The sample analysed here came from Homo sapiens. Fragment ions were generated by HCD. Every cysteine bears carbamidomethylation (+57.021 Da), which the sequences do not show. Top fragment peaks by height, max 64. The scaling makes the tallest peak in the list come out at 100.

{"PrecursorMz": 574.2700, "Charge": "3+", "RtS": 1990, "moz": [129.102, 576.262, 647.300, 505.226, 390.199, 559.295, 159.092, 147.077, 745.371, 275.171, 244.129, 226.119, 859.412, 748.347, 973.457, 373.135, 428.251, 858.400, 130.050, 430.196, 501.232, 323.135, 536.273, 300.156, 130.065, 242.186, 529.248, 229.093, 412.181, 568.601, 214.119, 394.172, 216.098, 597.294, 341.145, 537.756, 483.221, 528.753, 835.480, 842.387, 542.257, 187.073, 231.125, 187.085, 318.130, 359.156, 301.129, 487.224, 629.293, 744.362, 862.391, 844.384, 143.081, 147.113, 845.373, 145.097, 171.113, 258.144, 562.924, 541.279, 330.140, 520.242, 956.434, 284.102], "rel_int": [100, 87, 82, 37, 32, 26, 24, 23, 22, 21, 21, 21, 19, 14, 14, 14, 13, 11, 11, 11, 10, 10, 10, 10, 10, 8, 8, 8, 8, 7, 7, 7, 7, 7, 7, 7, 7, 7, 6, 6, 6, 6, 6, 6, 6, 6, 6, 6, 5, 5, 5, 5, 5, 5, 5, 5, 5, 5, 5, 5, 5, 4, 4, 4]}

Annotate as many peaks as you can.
[(147.077, "y1 +Q"), (275.171, "y2 +K"), (390.199, "y3 +D"), (505.226, "y4 +D"), (576.262, "y5 +A"), (647.300, "y6 +A"), (748.347, "y7 +T"), (862.391, "y8 +N"), (242.186, "b2 +KL"), (428.251, "b4 +GE"), (559.295, "b5 +M"), (745.371, "b6 +W"), (859.412, "b7 +N"), (973.457, "b8 +N"), (537.756, "b9²⁺ +T"), (130.050, "y1-NH3"), (258.144, "y2-NH3"), (629.293, "y6-H2O"), (844.384, "y8-H2O"), (541.279, "b5-H2O"), (842.387, "b7-NH3"), (956.434, "b8-NH3"), (528.753, "b9-H2O²⁺"), (568.601, "parent-NH3³⁺"), (143.081, "int(AA)"), (171.113, "int(LG)"), (187.073, "int(GE)"), (216.098, "int(NT)"), (229.093, "int(NN)"), (244.129, "int(DK)"), (300.156, "int(LGE)"), (301.129, "int(WN)"), (318.130, "int(MW)"), (330.140, "int(NNT)"), (359.156, "int(DDK)"), (373.135, "int(AADD)"), (430.196, "int(ADDK)"), (159.092, "immonium W")]

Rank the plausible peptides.
KLGEMWNNTAADDKQ
ID confidence: 99%

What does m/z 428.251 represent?
m/z 428.251: b4, the first 4 residues (KLGE), charge 1+.